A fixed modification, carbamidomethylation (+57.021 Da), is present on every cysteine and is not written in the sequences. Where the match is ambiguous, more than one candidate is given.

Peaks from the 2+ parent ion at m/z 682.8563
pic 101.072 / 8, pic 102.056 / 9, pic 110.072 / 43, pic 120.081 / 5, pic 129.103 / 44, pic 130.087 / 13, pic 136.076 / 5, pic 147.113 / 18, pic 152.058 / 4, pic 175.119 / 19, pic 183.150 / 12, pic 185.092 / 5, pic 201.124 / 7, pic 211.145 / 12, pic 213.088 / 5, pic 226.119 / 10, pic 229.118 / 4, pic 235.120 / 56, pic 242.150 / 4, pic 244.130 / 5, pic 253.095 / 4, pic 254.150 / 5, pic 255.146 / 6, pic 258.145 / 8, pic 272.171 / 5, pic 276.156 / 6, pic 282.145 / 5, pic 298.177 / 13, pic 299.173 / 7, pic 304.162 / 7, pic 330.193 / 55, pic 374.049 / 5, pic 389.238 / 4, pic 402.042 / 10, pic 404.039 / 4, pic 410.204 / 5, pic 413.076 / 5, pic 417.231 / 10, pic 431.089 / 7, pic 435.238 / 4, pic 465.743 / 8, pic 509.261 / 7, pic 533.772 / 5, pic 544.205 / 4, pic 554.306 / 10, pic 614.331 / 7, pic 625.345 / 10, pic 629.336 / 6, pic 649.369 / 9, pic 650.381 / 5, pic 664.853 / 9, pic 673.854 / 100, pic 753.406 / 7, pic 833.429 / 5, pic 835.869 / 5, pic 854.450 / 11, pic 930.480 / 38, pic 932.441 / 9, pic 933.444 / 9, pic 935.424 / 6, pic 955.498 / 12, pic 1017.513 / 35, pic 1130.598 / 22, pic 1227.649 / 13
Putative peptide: HPLSPGFGAAGTPR
Match probability: 99%
PTMs: none
Elemental formula: C61H93N19O17
Theoretical neutral mass: 1363.6997 Da
Error: -1.2 ppm
Bond coverage: 8 of 13
Protein match: PML-RARA-regulated adapter molecule 1 (PRAM1, Q96QH2)
Protein positions: 404-417
Taxon: Homo sapiens
Residues the ladder does not order: G6-F7, G8-T12
Annotation: y1 = 175.119 | y2 = 272.171 | y7 = 629.336 | y9 = 833.429 | y10 = 930.480 | y10^2+ = 465.743 | y11 = 1017.513 | y11^2+ = 509.261 | y12 = 1130.598 | y13 = 1227.649 | y13^2+ = 614.331 | b2 = 235.120 | b4 = 435.238 | y2-NH3 = 255.146 | y6-H2O = 554.306 | b3-H2O = 330.193 | prec-H2O^2+ = 673.854 | PL-CO internal = 183.150 | SP internal = 185.092 | LS internal = 201.124 | PL internal = 211.145 | PLS internal = 298.177 | imm. H = 110.072 | imm. F = 120.081

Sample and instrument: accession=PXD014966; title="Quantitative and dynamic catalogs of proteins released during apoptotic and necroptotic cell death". Sample species: Homo sapiens. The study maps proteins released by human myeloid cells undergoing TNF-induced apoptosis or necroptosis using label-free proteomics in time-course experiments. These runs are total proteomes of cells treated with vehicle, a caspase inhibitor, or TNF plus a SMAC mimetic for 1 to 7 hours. Recorded for this sample: treatment: vehicle (DMSO); time: 7 h; method: label-free. Peptides were produced with trypsin as the protease. Fragmentation was done with HCD.